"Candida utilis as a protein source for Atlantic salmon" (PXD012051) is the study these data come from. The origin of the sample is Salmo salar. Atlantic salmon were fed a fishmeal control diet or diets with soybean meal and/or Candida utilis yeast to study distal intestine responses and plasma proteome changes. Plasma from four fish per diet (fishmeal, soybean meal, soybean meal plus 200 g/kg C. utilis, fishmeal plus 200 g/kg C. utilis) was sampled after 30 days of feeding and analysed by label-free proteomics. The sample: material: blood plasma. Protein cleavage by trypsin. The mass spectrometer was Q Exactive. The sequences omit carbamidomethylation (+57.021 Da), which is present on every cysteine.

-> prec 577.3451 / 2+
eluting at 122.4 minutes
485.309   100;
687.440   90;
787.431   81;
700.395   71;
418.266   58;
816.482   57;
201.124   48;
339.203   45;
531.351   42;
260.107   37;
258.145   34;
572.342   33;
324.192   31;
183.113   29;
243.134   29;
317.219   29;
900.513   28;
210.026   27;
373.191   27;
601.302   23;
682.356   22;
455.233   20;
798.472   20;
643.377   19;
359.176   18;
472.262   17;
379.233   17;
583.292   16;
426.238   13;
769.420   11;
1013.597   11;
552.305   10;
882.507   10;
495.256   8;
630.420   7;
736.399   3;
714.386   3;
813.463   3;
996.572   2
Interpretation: [Gln->pyro-Glu]-QIIEGVITGLK [99%]
Modified residues: cyclisation to pyroglutamate on the N-terminus
Error: +0.2 ppm
Precursor neutral mass: 1152.676 Da
Peak assignments:
687.440  y7
418.266  y4
816.482  y8
531.351  y5
317.219  y3
798.472  y8-H2O
630.420  y6